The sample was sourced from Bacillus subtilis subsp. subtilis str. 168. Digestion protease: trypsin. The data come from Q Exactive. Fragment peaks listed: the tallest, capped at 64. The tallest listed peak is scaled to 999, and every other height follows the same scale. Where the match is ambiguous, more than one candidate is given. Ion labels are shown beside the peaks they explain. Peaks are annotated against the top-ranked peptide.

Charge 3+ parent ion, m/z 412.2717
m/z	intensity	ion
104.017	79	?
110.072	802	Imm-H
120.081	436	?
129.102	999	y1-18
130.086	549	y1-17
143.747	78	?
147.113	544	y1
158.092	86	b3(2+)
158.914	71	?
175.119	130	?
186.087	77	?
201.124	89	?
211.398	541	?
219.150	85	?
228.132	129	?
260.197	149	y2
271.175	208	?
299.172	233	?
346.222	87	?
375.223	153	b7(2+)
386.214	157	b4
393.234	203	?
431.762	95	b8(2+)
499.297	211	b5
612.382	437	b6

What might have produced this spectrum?
RGTALLHILIK [99%]

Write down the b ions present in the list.
b3, b4, b5, b6, b7 and b8.

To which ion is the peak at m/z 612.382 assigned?
Ion b6 is the peak at m/z 612.382: the first 6 residues (RGTALL), charge 1+.

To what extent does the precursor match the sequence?
By calculation the m/z is 412.2713, which means an error of +0.9 ppm.